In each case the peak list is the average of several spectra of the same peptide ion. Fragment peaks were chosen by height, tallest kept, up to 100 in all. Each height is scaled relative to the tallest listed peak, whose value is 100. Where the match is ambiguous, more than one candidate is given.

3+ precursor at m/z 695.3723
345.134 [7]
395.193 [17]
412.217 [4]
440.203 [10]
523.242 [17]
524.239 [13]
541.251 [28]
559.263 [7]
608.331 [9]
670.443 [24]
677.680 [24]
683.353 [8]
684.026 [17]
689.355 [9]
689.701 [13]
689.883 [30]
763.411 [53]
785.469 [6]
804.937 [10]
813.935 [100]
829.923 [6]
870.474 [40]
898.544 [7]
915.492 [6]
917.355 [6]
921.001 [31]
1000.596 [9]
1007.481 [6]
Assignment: ENTLTFGGQHTLDPLTVLK
Probability correct: 0.90
Monoisotopic mass: 2083.0950 Da
Peak assignments:
813.935 → y15++
763.411 → y14++
870.474 → y16++
921.001 → y17++
689.883 → y13++
541.251 → b5-H2O
670.443 → y6
689.701 → precursor-H2O+++ isotope
804.937 → y15-H2O++
440.203 → b4-H2O
689.355 → precursor-H2O+++
559.263 → b5
345.134 → b3
898.544 → y8
785.469 → y7

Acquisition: The sample under study is from Zea mays. These are CID spectra.